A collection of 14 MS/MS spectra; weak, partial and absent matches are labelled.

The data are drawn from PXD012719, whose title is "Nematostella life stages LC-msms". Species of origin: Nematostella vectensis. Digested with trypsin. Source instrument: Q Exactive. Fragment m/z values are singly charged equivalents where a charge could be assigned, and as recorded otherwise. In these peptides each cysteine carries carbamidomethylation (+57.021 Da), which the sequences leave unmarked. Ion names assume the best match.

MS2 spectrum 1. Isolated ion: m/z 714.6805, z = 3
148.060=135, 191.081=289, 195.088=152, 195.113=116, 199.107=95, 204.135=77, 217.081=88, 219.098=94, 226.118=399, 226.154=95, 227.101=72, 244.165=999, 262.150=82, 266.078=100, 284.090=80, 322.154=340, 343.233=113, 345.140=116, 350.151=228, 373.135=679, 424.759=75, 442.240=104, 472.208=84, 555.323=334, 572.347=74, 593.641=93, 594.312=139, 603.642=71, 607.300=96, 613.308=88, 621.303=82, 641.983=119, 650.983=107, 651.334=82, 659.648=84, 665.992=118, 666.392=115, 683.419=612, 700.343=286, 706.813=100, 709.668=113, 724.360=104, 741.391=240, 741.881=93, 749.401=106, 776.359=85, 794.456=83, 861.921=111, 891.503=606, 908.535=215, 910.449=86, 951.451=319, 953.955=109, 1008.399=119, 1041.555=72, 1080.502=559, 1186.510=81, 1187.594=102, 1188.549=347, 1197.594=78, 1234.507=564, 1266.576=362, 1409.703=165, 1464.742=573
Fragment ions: 148.060 = y1, 219.098 = y2, 1234.507 = y11, 442.240 = b3, 555.323 = b4, 683.419 = b5, 908.535 = b7, 1464.742 = b12, 666.392 = b5-NH3, 891.503 = b7-NH3, 724.360 = b12-NH3 2+, 910.449 = b15-NH3 2+, 953.955 = b16-NH3 2+, 345.140 = int ESQ
Best candidate: [+43.0058]-RLELKPQPESQDKDESAE (confidence 0.35)

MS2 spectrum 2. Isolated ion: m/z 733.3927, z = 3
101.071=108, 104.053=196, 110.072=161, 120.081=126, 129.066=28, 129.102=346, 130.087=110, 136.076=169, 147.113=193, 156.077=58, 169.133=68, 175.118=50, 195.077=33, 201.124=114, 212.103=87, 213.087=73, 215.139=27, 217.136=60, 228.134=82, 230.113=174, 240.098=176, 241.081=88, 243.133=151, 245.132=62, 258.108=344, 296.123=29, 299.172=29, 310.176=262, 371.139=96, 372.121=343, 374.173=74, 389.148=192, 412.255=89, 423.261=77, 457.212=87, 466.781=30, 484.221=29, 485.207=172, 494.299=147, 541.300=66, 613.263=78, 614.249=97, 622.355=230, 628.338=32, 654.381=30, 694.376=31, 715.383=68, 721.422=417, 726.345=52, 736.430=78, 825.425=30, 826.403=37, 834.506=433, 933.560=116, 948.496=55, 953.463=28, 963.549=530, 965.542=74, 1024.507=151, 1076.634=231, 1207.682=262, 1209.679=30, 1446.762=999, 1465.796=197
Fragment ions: 147.113 = y1, 258.108 = b2, 389.148 = b3, 1446.762 = b12, 129.102 = y1-H2O, 130.087 = y1-NH3, 240.098 = b2-H2O, 241.081 = b2-NH3, 371.139 = b3-H2O, 372.121 = b3-NH3, 484.221 = b4-H2O, 485.207 = b4-NH3, 613.263 = b5-H2O, 614.249 = b5-NH3, 726.345 = b6-H2O, 825.425 = b7-H2O, 826.403 = b7-NH3, 953.463 = b8-H2O, 1024.507 = b9-H2O, 715.383 = b12-NH3 2+, 101.071 = a1, 230.113 = a2, 215.139 = int LE-CO, 217.136 = int ML-CO, 228.134 = int VQ, 243.133 = int LE, 245.132 = int ML, 299.172 = int VQA, 374.173 = int EML, 412.255 = int IVQA, 104.053 = immonium M, 136.076 = immonium Y
Best candidate: QEMLEIVQAIYKMVGSVMK picked at isotope +1 (confidence 0.60)

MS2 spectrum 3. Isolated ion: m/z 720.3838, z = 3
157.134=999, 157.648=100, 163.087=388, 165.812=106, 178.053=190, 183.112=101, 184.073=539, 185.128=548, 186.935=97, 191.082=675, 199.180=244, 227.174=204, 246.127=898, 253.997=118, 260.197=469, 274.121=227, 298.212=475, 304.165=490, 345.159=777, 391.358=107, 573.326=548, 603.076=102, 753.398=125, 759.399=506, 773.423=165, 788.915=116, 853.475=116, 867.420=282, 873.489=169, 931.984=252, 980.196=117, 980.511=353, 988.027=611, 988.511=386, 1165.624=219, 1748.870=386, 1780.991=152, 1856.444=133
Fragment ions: 573.326 = y5, 759.399 = y6, 191.082 = b1, 304.165 = b2, 773.423 = b6, 163.087 = a1
Best candidate: [+43.0058]-FLIDQITDGQLLWSPLEK (confidence 0.40)

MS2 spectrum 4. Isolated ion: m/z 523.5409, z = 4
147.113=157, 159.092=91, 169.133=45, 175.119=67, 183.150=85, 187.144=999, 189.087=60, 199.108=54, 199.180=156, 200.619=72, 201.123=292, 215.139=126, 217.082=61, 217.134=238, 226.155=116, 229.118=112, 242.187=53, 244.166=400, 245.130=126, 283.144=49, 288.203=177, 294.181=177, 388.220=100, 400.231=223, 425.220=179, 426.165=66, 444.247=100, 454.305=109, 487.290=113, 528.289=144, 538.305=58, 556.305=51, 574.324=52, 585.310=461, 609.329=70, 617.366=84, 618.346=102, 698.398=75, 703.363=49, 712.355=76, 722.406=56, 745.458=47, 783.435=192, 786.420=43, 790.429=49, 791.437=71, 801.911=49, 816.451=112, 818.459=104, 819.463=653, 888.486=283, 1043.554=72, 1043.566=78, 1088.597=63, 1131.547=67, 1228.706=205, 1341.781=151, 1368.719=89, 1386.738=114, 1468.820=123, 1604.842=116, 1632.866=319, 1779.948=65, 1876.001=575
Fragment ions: 147.113 = y1, 244.166 = y2, 454.305 = y4, 617.366 = y5, 745.458 = y6, 1468.820 = y12, 816.451 = y13 2+, 1876.001 = y15, 215.139 = b2, 226.155 = y2-H2O, 294.181 = b3-H2O, 187.144 = a2, 426.165 = int DYF
Best candidate: TLPFYKDYFGIKYPLPK picked at isotope +1 (confidence 0.99)
Residues the ladder does not order: T1-L2, P3-F4, K6-I11, P14-L15

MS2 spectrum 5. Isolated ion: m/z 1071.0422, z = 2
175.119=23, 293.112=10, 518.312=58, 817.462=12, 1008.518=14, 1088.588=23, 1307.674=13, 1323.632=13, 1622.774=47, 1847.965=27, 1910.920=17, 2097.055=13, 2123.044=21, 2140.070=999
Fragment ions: 175.119 = y1, 518.312 = y4, 817.462 = y7, 1088.588 = y9, 1847.965 = y16, 293.112 = b2, 1323.632 = b11, 1622.774 = b14, 2140.070 = precursor
Best candidate: YELVTFSPDRDLADVMLR picked at isotope +1 (confidence 0.90)
Residues the ladder does not order: Y1-E2, L3-D9, R10-D11, L12-D14, V15-L17

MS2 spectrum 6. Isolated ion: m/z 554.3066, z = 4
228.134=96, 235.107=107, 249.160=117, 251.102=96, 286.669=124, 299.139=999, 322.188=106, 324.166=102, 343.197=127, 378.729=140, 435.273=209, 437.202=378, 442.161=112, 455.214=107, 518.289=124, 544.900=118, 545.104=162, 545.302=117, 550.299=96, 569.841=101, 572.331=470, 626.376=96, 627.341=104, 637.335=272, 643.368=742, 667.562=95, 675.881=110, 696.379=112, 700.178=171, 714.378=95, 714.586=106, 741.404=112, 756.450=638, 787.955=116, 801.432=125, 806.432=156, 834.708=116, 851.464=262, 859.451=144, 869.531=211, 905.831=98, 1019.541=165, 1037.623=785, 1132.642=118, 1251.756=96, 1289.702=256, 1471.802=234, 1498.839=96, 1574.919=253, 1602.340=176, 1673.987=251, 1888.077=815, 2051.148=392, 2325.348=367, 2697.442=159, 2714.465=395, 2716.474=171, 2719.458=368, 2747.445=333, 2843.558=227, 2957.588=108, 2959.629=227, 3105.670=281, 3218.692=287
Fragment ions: 435.273 = y3, 572.331 = y4, 286.669 = y4 2+, 643.368 = y5, 322.188 = y5 2+, 756.450 = y6, 378.729 = y6 2+, 869.531 = y7, 1037.623 = y9, 569.841 = y10 2+, 1251.756 = y11, 626.376 = y11 2+, 1574.919 = y14, 787.955 = y14 2+, 1673.987 = y15, 1888.077 = y17, 2051.148 = y18, 442.161 = b3, 299.139 = a2, 324.166 = int VSH
Best candidate: YYDVVSHVITPAIIAHFIR (confidence 0.99)
Error: -1.1 ppm | Residues the ladder does not order: S6-V8, P11-A12, F17-R19

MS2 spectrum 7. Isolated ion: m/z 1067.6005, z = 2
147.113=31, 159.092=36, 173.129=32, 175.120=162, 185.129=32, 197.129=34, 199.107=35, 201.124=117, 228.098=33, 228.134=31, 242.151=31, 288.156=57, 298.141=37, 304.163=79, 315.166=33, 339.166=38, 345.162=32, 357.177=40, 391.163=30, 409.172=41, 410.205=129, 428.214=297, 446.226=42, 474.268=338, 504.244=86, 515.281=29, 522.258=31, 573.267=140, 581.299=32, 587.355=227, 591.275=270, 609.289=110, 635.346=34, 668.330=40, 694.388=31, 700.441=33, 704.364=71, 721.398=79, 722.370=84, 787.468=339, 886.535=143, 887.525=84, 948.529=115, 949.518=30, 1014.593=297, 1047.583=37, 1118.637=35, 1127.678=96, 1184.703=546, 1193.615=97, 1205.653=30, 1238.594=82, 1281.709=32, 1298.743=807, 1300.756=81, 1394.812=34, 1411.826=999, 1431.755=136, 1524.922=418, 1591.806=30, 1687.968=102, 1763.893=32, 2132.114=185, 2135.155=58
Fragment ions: 175.120 = y1, 304.163 = y2, 474.268 = y4, 587.355 = y5, 700.441 = y6, 787.468 = y7, 886.535 = y8, 1014.593 = y9, 1127.678 = y10, 1184.703 = y11, 1298.743 = y12, 1411.826 = y13, 1524.922 = y14, 1687.968 = y15, 201.124 = b2, 288.156 = b3, 446.226 = b5, 609.289 = b6, 722.370 = b7, 1281.709 = y12-NH3, 1394.812 = y13-NH3, 357.177 = b4-H2O, 428.214 = b5-H2O, 591.275 = b6-H2O, 704.364 = b7-H2O, 173.129 = a2, 228.134 = int LN, 242.151 = int LQ, 315.166 = int QVS, 409.172 = int SSAY
Best candidate: SLSSAYILNGLQVSIIGLER picked at isotope +1 (confidence 0.99)
Residues the ladder does not order: S1-L2, S4-A5, G17-L18

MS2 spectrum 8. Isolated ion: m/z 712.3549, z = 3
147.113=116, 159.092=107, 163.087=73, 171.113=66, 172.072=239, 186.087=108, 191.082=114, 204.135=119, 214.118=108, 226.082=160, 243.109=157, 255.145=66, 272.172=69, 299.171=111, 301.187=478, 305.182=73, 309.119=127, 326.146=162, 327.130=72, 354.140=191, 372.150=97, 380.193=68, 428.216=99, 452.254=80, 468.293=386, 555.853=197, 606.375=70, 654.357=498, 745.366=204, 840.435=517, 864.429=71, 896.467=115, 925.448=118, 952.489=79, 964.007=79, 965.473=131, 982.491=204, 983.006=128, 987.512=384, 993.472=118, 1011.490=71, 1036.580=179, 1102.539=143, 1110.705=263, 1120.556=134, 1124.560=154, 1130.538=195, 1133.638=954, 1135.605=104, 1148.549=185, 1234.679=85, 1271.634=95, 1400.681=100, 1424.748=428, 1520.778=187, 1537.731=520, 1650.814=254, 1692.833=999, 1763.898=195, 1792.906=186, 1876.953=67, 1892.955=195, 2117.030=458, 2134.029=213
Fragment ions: 147.113 = y1, 204.135 = y2, 305.182 = y3, 452.254 = y4, 965.473 = y9, 1520.778 = y14, 1692.833 = y16, 896.467 = y17 2+, 1892.955 = y18, 982.491 = y19 2+, 172.072 = b1, 243.109 = b2, 226.082 = b2-NH3, 326.146 = b3-H2O, 327.130 = b3-NH3, 925.448 = b9-H2O
Best candidate: [+43.0058]-QATVGDINTARPGMLDFTGK (confidence 0.90)
Error: -2.3 ppm | Residues the ladder does not order: G5-D6, I7-R11, P12-D16

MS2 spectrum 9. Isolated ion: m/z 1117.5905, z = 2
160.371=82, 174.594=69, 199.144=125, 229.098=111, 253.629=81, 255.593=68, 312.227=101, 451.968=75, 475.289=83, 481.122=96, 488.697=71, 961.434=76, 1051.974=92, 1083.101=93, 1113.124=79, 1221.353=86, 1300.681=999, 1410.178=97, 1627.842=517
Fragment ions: 1300.681 = y12, 1627.842 = y15, 199.144 = b2, 312.227 = b3, 475.289 = b4, 229.098 = int MP
Best candidate: VVIYMPMVPQAVIAMLACAR picked at isotope +1 (confidence 0.90)
Residues the ladder does not order: P6-V8, P9-R20

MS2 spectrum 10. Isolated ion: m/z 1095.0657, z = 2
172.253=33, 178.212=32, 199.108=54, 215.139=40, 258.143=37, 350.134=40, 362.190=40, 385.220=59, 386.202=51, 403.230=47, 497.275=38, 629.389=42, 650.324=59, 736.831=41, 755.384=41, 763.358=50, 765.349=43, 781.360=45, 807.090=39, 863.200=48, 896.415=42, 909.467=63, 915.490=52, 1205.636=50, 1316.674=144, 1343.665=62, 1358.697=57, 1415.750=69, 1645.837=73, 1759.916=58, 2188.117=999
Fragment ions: 403.230 = y3, 629.389 = y5, 1316.674 = y11, 1415.750 = y12, 1645.837 = y14, 258.143 = y2-NH3, 385.220 = y3-H2O, 386.202 = y3-NH3, 650.324 = y11-NH3 2+, 755.384 = b7-H2O, 2188.117 = precursor
Best candidate: GLQMLTEVYHQMGALLQQK picked at isotope +1 (confidence 0.90)
Residues the ladder does not order: G1-L5, T6-E7, Y9-A14, Q17-K19

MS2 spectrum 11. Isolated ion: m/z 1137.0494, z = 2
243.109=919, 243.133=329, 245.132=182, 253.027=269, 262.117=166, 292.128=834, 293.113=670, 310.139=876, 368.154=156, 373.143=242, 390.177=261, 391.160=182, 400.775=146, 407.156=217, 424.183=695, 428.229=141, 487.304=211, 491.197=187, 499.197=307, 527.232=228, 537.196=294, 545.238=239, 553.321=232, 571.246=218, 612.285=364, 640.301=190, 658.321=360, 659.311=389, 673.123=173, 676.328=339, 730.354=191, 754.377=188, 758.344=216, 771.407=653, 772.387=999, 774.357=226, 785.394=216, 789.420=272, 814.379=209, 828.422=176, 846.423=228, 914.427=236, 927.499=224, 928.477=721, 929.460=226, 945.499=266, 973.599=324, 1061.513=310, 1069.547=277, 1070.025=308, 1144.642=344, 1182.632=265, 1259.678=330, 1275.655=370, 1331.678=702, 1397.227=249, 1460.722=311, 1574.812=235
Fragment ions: 310.139 = y2, 424.183 = y3, 571.246 = y4, 676.328 = b6, 789.420 = b7, 846.423 = b8, 945.499 = b9, 1460.722 = b13, 292.128 = y2-H2O, 293.113 = y2-NH3, 407.156 = y3-NH3, 545.238 = b5-H2O, 658.321 = b6-H2O, 659.311 = b6-NH3, 771.407 = b7-H2O, 772.387 = b7-NH3, 828.422 = b8-H2O, 927.499 = b9-H2O, 928.477 = b9-NH3, 243.109 = int NQ, 243.133 = int LE, 245.132 = int ML, 262.117 = int FN, 390.177 = int FNQ, 391.160 = int EFN
Best candidate: EFANTLLGVQQQMLEFNQY (confidence 0.90)
Error: +0.4 ppm | Residues the ladder does not order: E1-L6, Q10-M13, L14-E15, Q18-Y19

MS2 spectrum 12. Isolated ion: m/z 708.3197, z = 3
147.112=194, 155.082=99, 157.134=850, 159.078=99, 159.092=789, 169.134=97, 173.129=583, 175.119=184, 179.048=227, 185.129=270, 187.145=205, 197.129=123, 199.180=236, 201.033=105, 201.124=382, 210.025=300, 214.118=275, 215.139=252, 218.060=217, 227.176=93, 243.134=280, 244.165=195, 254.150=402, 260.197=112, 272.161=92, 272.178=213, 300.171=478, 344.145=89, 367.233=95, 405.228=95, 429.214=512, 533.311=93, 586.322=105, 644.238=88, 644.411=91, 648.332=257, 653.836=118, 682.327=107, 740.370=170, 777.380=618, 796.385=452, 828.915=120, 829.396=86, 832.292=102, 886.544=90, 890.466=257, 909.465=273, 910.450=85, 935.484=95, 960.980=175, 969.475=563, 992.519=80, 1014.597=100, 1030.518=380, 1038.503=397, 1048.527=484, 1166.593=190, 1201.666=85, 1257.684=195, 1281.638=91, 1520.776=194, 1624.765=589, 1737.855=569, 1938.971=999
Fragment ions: 147.112 = y1, 260.197 = y2, 533.311 = y4, 648.332 = y5, 777.380 = y6, 890.466 = y7, 1048.527 = y9, 218.060 = b2, 644.238 = b6, 832.292 = b8, 1030.518 = y9-H2O, 828.915 = y15-H2O 2+, 829.396 = y15-NH3 2+, 254.150 = int PVG, 272.161 = int LGT, 159.092 = immonium W
Best candidate: GCDDPVGMELGTIEDSWLK picked at isotope +1 (confidence 0.99)
Residues the ladder does not order: G1-C2, D3-V6, G7-M8, E9-L10, G11-T12, S16-W17

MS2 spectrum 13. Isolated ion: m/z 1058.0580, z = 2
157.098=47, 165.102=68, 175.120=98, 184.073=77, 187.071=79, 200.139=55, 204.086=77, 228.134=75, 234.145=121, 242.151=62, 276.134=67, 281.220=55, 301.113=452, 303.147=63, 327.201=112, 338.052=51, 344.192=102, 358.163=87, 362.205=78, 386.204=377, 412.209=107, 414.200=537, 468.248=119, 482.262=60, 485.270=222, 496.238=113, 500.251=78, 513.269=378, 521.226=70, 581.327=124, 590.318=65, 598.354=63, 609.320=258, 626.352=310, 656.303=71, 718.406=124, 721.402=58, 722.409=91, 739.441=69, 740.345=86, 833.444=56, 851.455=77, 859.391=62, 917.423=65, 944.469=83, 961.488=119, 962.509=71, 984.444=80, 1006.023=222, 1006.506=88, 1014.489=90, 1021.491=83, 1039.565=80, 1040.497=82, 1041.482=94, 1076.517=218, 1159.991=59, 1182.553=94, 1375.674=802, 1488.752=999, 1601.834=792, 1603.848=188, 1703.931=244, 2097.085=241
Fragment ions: 234.145 = y2, 362.205 = y3, 590.318 = y5, 718.406 = y6, 833.444 = y7, 961.488 = y8, 1076.517 = y9, 1375.674 = y12, 1488.752 = y13, 1601.834 = y14, 187.071 = b2, 301.113 = b3, 414.200 = b4, 513.269 = b5, 626.352 = b6, 739.441 = b7, 344.192 = y3-H2O, 944.469 = y8-NH3, 496.238 = b5-NH3, 609.320 = b6-NH3, 722.409 = b7-NH3, 386.204 = a4, 485.270 = a5, 598.354 = a6, 200.139 = int NL-CO, 228.134 = int NL, 327.201 = int NLV, 358.163 = int EID
Best candidate: GENLVLLGEIDQDKEVQSK picked at isotope +1 (confidence 0.99)
Residues the ladder does not order: G1-E2, G8-I10, E15-V16, S18-K19

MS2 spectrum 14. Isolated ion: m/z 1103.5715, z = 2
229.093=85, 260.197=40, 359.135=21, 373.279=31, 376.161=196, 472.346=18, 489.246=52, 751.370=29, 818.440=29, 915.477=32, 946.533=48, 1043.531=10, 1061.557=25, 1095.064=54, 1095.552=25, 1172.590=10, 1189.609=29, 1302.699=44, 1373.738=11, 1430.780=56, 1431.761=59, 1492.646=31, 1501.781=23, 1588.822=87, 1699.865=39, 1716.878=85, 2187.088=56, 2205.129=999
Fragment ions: 260.197 = y2, 373.279 = y3, 472.346 = y4, 818.440 = y7, 946.533 = y8, 1061.557 = y9, 1189.609 = y10, 1302.699 = y11, 1373.738 = y12, 1430.780 = y13, 1501.781 = y14, 1588.822 = y15, 1716.878 = y16, 915.477 = y17 2+, 229.093 = b2, 376.161 = b3, 489.246 = b4, 1043.531 = y9-H2O, 1172.590 = y10-NH3, 1699.865 = y16-NH3, 359.135 = b3-NH3, 2205.129 = precursor
Best candidate: NNFIQSAGAIQDKGCEVILK picked at isotope +1 (confidence 0.99)
Residues the ladder does not order: G14-E16, L19-K20